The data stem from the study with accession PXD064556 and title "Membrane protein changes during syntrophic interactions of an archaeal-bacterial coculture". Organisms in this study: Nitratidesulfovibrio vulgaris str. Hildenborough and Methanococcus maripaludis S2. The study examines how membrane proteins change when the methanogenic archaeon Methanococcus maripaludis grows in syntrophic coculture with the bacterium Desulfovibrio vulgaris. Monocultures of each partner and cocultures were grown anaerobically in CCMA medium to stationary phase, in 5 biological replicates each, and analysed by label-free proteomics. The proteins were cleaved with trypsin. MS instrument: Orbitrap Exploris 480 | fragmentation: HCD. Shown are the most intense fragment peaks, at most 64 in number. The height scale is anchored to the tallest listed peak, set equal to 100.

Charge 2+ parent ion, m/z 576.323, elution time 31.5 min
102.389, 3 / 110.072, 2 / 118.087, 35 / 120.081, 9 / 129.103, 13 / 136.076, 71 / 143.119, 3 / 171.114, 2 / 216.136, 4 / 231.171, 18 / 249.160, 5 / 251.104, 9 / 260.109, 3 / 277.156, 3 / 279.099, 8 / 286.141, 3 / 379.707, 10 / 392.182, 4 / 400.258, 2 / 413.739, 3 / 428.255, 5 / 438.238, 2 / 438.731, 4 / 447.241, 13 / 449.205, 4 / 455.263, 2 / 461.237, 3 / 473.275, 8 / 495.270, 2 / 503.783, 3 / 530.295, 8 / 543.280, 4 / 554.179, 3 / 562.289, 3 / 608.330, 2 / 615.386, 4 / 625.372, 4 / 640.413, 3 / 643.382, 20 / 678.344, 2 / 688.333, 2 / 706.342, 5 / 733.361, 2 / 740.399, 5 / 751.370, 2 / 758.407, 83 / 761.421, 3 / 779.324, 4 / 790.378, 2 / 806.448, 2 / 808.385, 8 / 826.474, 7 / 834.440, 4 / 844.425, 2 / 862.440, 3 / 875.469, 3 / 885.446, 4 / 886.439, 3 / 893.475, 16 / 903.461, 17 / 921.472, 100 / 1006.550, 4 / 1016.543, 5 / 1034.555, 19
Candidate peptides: {"SKGSLGIDYIV": "secure"}
PTMs: none
Share of listed intensity explained: 77%
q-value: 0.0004
Protein: Cell division protein FtsZ (ftsz2, Q6LX52)
Residues: 355-365
Order not fixed by the main ion series: S1-K2, G3-L5
Ion assignments: 118.087 y(1), 231.171 y(2), 216.136 b(2), 473.275 b(5), 530.295 b(6), 643.382 b(7), 758.407 b(8), 379.707 b(8)^2+, 921.472 b(9), 461.237 b(9)^2+, 1034.555 b(10), 455.263 b(5)-H2O, 625.372 b(7)-H2O, 740.399 b(8)-H2O, 903.461 b(9)-H2O, 1016.543 b(10)-H2O, 615.386 a(7), 893.475 a(9), 143.119 LG-CO internal, 171.114 LG internal, 249.160 YI-CO internal, 251.104 DY-CO internal, 277.156 YI internal, 279.099 DY internal, 286.141 GID internal, 392.182 IDY internal, 449.205 GIDY internal, 136.076 imm. Y